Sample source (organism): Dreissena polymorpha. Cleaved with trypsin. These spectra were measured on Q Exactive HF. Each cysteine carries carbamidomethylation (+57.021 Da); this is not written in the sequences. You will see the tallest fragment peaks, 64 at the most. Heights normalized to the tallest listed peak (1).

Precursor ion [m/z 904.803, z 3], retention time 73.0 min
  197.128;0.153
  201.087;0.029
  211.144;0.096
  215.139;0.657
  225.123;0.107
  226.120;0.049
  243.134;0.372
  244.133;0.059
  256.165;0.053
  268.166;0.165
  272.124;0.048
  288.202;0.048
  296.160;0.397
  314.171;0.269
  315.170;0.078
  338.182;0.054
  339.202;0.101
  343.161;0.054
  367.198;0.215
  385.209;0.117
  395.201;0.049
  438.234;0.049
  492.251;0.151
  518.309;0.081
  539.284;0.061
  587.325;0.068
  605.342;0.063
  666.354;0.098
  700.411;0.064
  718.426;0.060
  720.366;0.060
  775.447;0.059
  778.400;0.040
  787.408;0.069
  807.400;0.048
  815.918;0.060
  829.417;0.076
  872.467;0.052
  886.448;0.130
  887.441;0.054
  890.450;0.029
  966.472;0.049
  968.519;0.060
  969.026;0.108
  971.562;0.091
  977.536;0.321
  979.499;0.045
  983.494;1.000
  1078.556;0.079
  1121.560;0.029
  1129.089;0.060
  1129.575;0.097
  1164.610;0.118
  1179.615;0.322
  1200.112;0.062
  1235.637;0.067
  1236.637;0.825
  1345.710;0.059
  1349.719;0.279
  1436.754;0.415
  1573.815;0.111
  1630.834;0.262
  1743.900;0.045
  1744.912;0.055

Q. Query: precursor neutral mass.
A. 2711.387 Da, i.e. (m/z − 1.00728) × 3.

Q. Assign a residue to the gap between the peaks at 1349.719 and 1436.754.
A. Spacing 87.035 -> serine (S), residue mass 87.032.

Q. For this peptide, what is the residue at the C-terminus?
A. Arginine, written R.

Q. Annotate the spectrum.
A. y2 +YR (338.182) | y6 (666.354) | y7 +Y (829.417) | y8 +G (886.448) | y9 +P (983.494) | y9^2+ (492.251) | y11 +PV (1179.615) | y12 +G (1236.637) | y13 +I (1349.719) | y14 +S (1436.754) | y15 +H (1573.815) | y15^2+ (787.408) | y17 +LG (1743.900) | y17^2+ (872.467) | y19^2+ +PL (977.536) | y21^2+ +SD (1078.556) | y22^2+ +T (1129.089) | y23^2+ +A (1164.610) | y24^2+ +A (1200.112) | y25^2+ +A (1235.637) | b2 +EL (243.134) | b3 +A (314.171) | b4 +A (385.209) | b17 (1630.834) | b17^2+ (815.918) | y9-17 (966.472) | y15-18^2+ (778.400) | y16-17^2+ (807.400) | y19-18^2+ (968.519) | y19-17^2+ (969.026) | b2-18 (225.123) | b3-18 (296.160) | b4-18 (367.198) | b5-18 (438.234) | b6-18 (539.284) | b24-18^2+ (1129.575) | a2 (215.139) | internal-PV (197.128) | internal-PL (211.144) | internal-LAA (256.165) | internal-IGP (268.166) | internal-LGHS (395.201) | internal-PLLGH (518.309) | internal-PLLGHS (605.342) | y17 M+1 (1744.912)

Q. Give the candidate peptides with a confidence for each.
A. ELAAATSDPLLGHSIGPVPGYGATVYR (confidence 99%)

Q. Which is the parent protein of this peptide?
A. RRM domain-containing protein (DPMN_181883, A0A9D4DEH4), residues 328 to 354.

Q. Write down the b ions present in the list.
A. b2, b3, b4 and b17.

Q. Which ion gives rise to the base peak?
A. The signal at m/z 983.494 corresponds to y9, namely the last 9 residues (PGYGATVYR), charge 1+.